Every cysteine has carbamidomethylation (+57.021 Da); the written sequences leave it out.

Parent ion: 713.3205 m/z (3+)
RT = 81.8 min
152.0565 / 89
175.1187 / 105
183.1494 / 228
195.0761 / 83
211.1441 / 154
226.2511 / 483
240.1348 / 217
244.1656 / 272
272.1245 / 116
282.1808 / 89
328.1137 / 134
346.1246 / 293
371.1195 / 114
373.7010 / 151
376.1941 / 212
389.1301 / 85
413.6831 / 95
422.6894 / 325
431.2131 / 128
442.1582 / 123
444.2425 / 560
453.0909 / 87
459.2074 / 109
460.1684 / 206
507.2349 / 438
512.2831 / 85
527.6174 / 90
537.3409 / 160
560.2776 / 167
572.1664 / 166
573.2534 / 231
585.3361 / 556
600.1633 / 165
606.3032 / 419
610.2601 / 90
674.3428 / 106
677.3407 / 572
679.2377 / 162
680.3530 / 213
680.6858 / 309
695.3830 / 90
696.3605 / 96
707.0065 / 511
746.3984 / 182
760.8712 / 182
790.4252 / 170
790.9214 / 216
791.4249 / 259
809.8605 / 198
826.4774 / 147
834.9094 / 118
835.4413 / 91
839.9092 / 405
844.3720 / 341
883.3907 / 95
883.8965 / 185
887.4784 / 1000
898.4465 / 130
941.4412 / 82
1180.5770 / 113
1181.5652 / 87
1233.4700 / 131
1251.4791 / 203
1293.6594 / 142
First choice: DGSEALGSM(+15.99)GNDTPLAVMSNR (99%)
Modified residues: oxidation on M9; Calculated mass: 2136.9416 Da; Precursor mass error: -0.9 ppm; Explained intensity: 34%; Bond coverage: 10 of 20; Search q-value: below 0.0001
Explained peaks:
* 887.48 = y8
* 677.34 = y6
* 444.24 = y8 2+
* 507.23 = y4
* 606.30 = y5
* 573.25 = b6
* 376.19 = y3
* 460.17 = b5
* 1251.48 = b13
* 790.43 = y7
* 1233.47 = b13-H2O
* 442.16 = b5-H2O
* 371.12 = b4-H2O
* 175.12 = y1
* 282.18 = PLA internal
* 389.13 = b4

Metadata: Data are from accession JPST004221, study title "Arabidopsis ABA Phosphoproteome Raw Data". The biological material was derived from Arabidopsis thaliana. Sample conditions: strain: Col-0; genotype: wild type; material: shoot; treatment: abscisic acid (ABA); dose: 50 µM; time: 90 min; extract: phosphopeptide enrichment (HAMMOC). Peptides were generated by digestion with trypsin. These are HCD spectra acquired on Q Exactive.